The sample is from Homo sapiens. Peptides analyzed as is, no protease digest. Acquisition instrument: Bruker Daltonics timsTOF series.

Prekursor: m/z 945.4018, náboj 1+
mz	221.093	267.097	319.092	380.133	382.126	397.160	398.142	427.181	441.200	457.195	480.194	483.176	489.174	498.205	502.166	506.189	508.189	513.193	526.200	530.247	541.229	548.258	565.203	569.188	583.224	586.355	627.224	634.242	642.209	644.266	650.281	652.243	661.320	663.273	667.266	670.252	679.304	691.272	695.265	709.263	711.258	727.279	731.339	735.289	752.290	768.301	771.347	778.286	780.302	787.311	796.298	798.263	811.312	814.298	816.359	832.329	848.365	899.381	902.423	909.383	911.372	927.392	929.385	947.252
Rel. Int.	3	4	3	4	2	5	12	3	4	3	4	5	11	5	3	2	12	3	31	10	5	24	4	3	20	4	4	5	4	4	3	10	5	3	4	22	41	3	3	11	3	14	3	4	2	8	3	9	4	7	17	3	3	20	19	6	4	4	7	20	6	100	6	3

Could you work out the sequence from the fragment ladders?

A neutral mass of 944.395 Da follows from the precursor at m/z 945.4018 with charge 1+.

y ions in order from the C-terminus, measured from water plus a proton (19.018):
y? 548.258: +529.240 = an unassigned stretch
y? 679.304: +131.046 = M
y? 816.359: +137.055 = H
The last y ion falls 129.04 short of MH+, which corresponds to E

The b-ion series, read from the N-terminus, with a start of 1.007 (one proton):
b2 267.097: +266.090 = a gap that fits C + Y, or E + H (order open)
b3 398.142: +131.045 = M
b4 526.200: +128.058 = Q
b5 583.224: +57.024 = G
b6 670.252: +87.028 = S
b7 727.279: +57.027 = G
b8 814.298: +87.019 = S
From the last b ion to the whole peptide (MH+, less water): 113.09 = L/I

The matching sequence is EHMQGSGSL, which has a calculated mass of 944.402 Da. These steps cannot tell L from I.

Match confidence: 99%
Fragment matches: 267.097 -> b2+, 397.160 -> int. HMQ, 398.142 -> b3+, 498.205 -> a4+, 508.189 -> b4-H2O+, 526.200 -> b4+, 530.247 -> y6-H2O+, 548.258 -> y6+, 565.203 -> b5-H2O+, 583.224 -> b5+, 652.243 -> b6-H2O+, 670.252 -> b6+, 679.304 -> y7+, 709.263 -> b7-H2O+, 727.279 -> b7+, 796.298 -> b8-H2O+, 814.298 -> b8+, 816.359 -> y8+, 927.392 -> prec-H2O+